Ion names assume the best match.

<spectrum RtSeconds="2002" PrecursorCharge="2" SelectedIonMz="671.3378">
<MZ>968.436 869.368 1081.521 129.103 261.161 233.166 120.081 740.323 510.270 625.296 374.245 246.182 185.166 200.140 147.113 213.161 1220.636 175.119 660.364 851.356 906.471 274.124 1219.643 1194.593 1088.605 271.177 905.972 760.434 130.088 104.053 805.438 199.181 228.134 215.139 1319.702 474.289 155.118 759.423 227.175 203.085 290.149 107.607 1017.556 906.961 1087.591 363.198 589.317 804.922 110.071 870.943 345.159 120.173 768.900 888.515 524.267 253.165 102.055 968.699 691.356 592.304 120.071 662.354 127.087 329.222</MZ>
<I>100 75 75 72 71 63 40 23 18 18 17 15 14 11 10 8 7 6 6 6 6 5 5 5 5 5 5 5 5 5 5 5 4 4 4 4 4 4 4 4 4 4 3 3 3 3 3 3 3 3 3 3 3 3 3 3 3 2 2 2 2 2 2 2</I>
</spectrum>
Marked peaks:
968.44  y8
869.37  y7
1081.52  y9
261.16  b2
233.17  a2
120.08  immonium F
740.32  y6
510.27  y4
625.30  y5
374.25  b3
185.17  IV-28 internal
213.16  IV internal
175.12  y1
851.36  y7-18
1194.59  y10
199.18  LI-28 internal
227.18  LI internal
363.20  y3
102.06  immonium E
Ranked matches:
1. FLIVEDDFTSR (prob. 90%)
Formula: C61H92N14O20 | Calculated mass: 1340.6612 Da | Share of listed intensity explained: 68% | Cleavages seen: 9 of 10 | Protein match: Response regulator (DVU_2770, Q727T4) | Location: 3-13 | Species: Nitratidesulfovibrio vulgaris | Precursor neutral mass: 1340.661 Da | Order taken from the database: T9-S10

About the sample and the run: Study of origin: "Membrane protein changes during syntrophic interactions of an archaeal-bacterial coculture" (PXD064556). The study's record names Nitratidesulfovibrio vulgaris str. Hildenborough and Methanococcus maripaludis S2. Sample conditions: material: whole cells; medium: CCMA medium, anaerobic, 37 °C; time: stationary phase. The digesting enzyme was trypsin. Fragmentation by HCD; spectra measured on Orbitrap Exploris 480.